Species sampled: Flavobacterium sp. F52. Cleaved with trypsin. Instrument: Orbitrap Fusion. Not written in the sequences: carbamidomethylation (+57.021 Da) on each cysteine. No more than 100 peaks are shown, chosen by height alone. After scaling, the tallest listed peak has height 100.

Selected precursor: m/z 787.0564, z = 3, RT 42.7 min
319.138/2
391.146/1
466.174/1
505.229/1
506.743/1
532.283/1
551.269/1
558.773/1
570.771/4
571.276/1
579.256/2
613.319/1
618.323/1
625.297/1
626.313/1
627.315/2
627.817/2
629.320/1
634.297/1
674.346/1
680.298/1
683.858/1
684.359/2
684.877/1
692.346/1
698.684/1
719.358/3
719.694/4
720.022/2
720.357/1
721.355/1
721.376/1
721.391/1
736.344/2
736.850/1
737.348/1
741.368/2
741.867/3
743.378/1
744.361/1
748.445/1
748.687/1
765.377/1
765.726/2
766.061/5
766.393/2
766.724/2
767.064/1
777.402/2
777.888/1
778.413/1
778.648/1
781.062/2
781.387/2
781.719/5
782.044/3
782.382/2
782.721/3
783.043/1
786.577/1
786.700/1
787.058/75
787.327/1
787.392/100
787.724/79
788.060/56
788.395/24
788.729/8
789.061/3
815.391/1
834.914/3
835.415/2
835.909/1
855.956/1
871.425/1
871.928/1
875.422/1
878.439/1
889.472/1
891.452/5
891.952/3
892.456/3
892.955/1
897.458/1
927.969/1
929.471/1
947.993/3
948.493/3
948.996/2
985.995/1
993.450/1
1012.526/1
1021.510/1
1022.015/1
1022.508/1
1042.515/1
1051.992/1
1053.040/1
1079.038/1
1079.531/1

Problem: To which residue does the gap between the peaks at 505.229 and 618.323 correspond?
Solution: For a gap of 113.094, the match is leucine or isoleucine (L/I), with residue mass 113.084.

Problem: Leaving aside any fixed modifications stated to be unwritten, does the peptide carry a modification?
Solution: Yes, record oxidation on M13.

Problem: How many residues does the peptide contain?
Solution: Peptide length = 19 residues.

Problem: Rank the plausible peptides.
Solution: FRLDEVDHQILDM[+15.9949]LIDNTR (near certain, 99%)

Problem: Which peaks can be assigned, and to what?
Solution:
mz,ion
505.229,y4
618.323,y5
878.439,y7
993.450,y8
674.346,y11^2+
532.283,b4
875.422,b7
506.743,b8^2+
570.771,b9^2+
627.315,b10^2+
683.858,b11^2+
741.368,b12^2+
871.425,b14^2+
927.969,b15^2+
1042.515,b17^2+
743.378,b6-NH3
765.726,parent-CH4SO^3+
781.062,parent-H2O^3+
787.058,parent^3+
571.276,b9^2+ M+1
627.817,b10^2+ M+1
684.359,b11^2+ M+1
741.867,b12^2+ M+1
766.061,parent-CH4SO^3+ M+1
766.393,parent-CH4SO^3+ M+2
766.724,parent-CH4SO^3+ M+3
787.392,parent^3+ M+1
787.724,parent^3+ M+2
788.060,parent^3+ M+3
871.928,b14^2+ M+1